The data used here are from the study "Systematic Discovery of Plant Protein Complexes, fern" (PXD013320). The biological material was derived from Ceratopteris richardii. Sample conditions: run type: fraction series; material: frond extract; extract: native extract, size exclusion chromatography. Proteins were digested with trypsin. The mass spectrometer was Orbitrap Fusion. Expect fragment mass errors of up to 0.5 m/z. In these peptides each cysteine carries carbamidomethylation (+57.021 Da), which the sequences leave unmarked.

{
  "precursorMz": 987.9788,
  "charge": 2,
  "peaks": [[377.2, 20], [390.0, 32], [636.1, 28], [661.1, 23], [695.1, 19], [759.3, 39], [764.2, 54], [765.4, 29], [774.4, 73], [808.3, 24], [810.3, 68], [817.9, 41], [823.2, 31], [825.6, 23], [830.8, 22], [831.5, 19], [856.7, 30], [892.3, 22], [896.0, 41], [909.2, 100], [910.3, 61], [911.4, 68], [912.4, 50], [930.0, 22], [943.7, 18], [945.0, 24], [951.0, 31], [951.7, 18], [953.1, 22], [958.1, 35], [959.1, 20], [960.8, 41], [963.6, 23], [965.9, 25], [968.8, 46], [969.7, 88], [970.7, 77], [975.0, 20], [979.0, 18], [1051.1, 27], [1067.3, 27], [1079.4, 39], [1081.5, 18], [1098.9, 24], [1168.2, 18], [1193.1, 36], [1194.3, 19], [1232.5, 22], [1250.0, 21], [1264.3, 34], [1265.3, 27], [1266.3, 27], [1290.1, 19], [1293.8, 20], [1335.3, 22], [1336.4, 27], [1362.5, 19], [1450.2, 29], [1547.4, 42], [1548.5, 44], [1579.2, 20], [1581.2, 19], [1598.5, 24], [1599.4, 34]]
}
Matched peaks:
661.1: y6
764.2: b8-H2O
774.4: y15 2+
808.3: y7
831.5: y16 2+
896.0: b9 or y17 2+
909.2: y8
910.3: y8 M+1
953.1: b10
979.0: prec-H2O 2+
1079.4: y10
1193.1: y11
1194.3: y11 M+1
1264.3: y12
1265.3: y12 M+1
1335.3: y13
1450.2: y14
1547.4: y15
1548.5: y15 M+1
1598.5: b16
Call: AIENPDAANGITFNAVSDR, probability 99%
Molecular formula: C83H131N25O31
Calculated monoisotopic mass: 1973.9443 Da
Bond coverage: 12 of 18
Protein match: NAD-dependent epimerase/dehydratase domain-containing protein (KP509_26G018800, A0A8T2RKH5)
Neutral mass: 1973.943 Da
Termini: one end was not made by the enzyme
Residues the ladder does not order: A1-E3, N14-V16, S17-R19